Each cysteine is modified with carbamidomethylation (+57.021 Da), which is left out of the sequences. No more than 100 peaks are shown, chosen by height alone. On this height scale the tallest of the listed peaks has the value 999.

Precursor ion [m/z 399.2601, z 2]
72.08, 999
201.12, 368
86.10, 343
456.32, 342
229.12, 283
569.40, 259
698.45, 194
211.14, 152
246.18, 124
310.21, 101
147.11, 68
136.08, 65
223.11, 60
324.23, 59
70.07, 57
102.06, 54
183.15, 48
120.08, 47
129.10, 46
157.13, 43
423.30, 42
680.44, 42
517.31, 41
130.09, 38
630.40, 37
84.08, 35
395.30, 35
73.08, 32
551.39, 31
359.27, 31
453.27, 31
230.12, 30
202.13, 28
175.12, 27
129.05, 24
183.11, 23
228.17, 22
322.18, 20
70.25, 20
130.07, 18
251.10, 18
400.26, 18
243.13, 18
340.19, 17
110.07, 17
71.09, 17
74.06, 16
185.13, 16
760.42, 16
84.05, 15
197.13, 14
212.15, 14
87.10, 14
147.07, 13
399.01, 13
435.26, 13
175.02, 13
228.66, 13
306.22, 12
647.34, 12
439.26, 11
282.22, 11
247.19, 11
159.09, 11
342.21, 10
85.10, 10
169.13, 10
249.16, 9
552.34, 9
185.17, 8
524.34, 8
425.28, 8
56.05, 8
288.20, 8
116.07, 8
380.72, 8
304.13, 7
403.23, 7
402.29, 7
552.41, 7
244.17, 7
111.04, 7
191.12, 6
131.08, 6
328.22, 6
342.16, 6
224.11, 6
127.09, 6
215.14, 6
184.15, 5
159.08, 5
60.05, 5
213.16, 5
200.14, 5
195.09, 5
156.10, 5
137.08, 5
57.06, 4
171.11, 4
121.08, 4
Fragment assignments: 70.07 = P immonium; 72.08 = V immonium; 73.08 = V immonium isotope; 84.05 = E-H2O immonium; 84.08 = K-NH3 immonium; 86.10 = L/I immonium; 87.10 = L/I immonium isotope; 102.06 = E immonium; 129.10 = y1-H2O+; 130.09 = y1-NH3+; 147.11 = y1+; 183.15 = int LP-CO; 184.15 = int LP-CO isotope; 185.17 = int LV-CO; 201.12 = a2+; 202.13 = a2+ isotope; 211.14 = int LP; 212.15 = int LP isotope; 213.16 = int LV; 215.14 = int EL-CO; 228.17 = y2-H2O+; 228.66 = y4++; 229.12 = b2+; 230.12 = b2+ isotope; 243.13 = int EL; 246.18 = y2+; 247.19 = y2+ isotope; 310.21 = int PLV; 322.18 = int ELP-H2O; 324.23 = int LPL; 340.19 = int ELP; 342.21 = b3+; 359.27 = y3+; 423.30 = int LPLV; 439.26 = b4+; 453.27 = int ELPL; 456.32 = y4+; 524.34 = a5+; 552.34 = b5+; 569.40 = y5+; 680.44 = y6-H2O+; 698.45 = y6+
Assignment: VELPLVK
ID confidence: 99%
Modifications: none
Molecular formula: C38H68N8O10
Theoretical neutral mass: 796.5058 Da
Explained intensity: 82%
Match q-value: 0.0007
From protein: Aldehyde-alcohol dehydrogenase (adhE, A0A7H8UGM3)
Precursor neutral mass: 796.506 Da

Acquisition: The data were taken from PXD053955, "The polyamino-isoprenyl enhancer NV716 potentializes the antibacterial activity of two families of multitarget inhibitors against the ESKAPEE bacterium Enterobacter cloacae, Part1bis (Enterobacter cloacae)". The analysed material came from Enterobacter cloacae. The sample: strain: ATCC 23355; material: cell lysate; extract: streptavidin enrichment of click-labelled proteins. Cleaved with trypsin. The spectra were recorded on Q Exactive Plus. Where isotope peaks gave a fragment's charge, it was converted to its singly charged m/z.